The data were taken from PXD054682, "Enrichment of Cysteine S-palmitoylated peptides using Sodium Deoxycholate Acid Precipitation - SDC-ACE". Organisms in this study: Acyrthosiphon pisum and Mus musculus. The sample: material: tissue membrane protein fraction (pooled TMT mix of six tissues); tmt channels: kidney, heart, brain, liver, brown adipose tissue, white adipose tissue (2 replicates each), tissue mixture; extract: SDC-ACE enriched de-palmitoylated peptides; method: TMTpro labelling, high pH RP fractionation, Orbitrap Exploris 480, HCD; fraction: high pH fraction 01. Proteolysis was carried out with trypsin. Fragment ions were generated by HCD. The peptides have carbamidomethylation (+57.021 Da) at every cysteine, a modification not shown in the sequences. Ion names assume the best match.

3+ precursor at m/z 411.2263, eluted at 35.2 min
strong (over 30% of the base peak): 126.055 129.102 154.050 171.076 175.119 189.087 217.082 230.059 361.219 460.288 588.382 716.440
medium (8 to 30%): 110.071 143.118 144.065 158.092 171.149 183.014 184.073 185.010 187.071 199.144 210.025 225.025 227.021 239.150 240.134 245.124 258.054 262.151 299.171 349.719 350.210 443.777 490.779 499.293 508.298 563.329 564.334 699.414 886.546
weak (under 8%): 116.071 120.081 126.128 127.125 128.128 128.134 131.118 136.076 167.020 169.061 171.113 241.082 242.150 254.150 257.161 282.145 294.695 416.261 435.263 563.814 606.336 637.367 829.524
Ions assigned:
143.118,int. GL-CO
158.092,y1-NH3
169.061,int. EG-H2O
171.113,int. GL
171.149,int. VV-CO
175.119,y1
187.071,int. EG
189.087,a2
199.144,int. VV
217.082,b2
242.150,int. LQ
245.124,y2-NH3
257.161,int. QK
262.151,y2
294.695,y5(2+)
299.171,int. GLQ
349.719,y6-H2O(2+)
350.210,y6-NH3(2+)
361.219,y3
435.263,y8-NH3(2+)
443.777,y8(2+)
460.288,y4
499.293,y9-H2O(2+)
508.298,y9(2+)
563.814,y10-H2O(2+)
588.382,y5
699.414,y6-NH3
716.440,y6
829.524,y7
886.546,y8
Likeliest peptide: SEEGLQKVVSR, 99%
Formula: C51H90N16O19
Error: +0.2 ppm
Intensity explained: 62%
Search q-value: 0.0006
Source protein: 11-beta-hydroxysteroid dehydrogenase 1 (Hsd11b1, P50172)
Protein positions: 67-77
Stretches of unproven order: S1-E2